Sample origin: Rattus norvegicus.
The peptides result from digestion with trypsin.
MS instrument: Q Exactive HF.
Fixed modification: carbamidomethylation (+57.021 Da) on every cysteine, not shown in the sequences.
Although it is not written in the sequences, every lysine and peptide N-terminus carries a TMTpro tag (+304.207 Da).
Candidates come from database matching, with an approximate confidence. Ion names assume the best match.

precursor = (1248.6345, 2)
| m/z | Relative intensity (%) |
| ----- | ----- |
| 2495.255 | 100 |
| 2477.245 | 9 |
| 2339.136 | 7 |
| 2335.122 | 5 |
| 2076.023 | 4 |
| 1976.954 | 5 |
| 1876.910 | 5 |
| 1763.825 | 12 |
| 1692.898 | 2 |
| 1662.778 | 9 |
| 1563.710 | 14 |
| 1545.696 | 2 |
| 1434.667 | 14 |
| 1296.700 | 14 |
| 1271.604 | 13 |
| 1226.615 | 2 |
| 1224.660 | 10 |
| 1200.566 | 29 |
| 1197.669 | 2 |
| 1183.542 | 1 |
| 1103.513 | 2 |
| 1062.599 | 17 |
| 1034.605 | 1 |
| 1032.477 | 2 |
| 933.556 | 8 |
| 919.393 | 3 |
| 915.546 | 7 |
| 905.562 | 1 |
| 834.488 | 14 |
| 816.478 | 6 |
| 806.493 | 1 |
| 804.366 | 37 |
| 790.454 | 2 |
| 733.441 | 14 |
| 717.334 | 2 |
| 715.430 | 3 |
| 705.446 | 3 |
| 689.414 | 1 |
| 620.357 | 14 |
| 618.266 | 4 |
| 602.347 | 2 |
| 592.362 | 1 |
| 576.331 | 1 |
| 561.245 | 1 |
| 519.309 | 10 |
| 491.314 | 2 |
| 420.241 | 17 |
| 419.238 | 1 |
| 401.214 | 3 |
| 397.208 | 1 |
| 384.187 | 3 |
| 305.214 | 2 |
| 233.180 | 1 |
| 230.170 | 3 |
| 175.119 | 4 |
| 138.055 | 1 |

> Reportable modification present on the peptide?
No, none.

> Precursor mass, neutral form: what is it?
That works out to 2495.254 Da: (m/z − 1.00728) × 2.

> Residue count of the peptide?
Residue count: 20.

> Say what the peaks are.
y1+: 175.12
y3+: 401.21
y4+: 561.25
y5+: 618.27
y6+: 717.33
y7+: 804.37
y8+: 919.39
y9+: 1032.48
y10+: 1103.51
y11+: 1200.57
y12+: 1271.60
y13+: 1434.67
y14+: 1563.71
y15+: 1662.78
y16+: 1763.83
y17+: 1876.91
b1+: 420.24
b2+: 519.31
b3+: 620.36
b4+: 733.44
b5+: 834.49
b6+: 933.56
b7+: 1062.60
b9+: 1296.70
b13+: 1692.90
y3-NH3+: 384.19
y11-NH3+: 1183.54
y14-H2O+: 1545.70
b3-H2O+: 602.35
b4-H2O+: 715.43
b5-H2O+: 816.48
b6-H2O+: 915.55
a2+: 491.31
a3+: 592.36
a4+: 705.45
a5+: 806.49
a6+: 905.56
a7+: 1034.61
internal PALD: 397.21
whole tag: 305.21

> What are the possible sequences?
- DVTLTVEYAPALDSVGCPER, almost certain, 99%